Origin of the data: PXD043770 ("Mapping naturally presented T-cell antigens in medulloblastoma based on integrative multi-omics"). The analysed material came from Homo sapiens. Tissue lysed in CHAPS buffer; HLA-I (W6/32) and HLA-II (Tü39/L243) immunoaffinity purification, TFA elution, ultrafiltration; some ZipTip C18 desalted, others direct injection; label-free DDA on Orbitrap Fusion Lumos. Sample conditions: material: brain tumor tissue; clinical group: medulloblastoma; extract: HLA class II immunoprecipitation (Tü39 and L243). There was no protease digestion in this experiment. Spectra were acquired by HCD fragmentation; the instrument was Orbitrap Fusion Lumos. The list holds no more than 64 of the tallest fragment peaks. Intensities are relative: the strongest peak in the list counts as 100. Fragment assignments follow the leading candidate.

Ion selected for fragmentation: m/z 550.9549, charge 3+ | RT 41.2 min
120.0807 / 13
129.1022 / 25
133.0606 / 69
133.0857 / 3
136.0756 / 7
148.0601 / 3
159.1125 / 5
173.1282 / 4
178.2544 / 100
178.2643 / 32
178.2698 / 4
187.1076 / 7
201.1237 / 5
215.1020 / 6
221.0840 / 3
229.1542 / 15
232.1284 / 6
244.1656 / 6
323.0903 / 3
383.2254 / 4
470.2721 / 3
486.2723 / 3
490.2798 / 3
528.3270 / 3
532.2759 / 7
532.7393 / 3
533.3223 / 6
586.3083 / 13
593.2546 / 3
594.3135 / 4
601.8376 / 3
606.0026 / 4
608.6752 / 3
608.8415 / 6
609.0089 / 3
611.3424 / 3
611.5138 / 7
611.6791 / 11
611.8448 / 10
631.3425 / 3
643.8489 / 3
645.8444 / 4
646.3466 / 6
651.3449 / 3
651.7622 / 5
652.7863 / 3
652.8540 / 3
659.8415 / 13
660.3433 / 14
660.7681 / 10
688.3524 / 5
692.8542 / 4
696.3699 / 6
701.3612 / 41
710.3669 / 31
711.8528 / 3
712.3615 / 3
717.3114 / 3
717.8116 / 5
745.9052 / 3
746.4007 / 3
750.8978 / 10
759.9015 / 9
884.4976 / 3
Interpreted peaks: 133.0606 [y1] | 232.1284 [y2] | 215.1020 [b2] | 884.4976 [b7] | 486.2723 [b8++] | 586.3083 [b10++] | 659.8415 [b11++] | 710.3669 [b12++] | 759.9015 [b13++] | 701.3612 [b12-H2O++] | 750.8978 [b13-H2O++] | 187.1076 [a2] | 120.0807 [immonium F] | 136.0756 [immonium Y] | 660.3433 [b11++ 13C]
Ranking:
1. DVKKLYHSEAFTVN | confident
Modified residues: none; Calculated monoisotopic mass: 1649.8413 Da; Precursor mass error: +0.9 ppm; Share of listed intensity explained: 40%; Cleavages seen: 7 of 13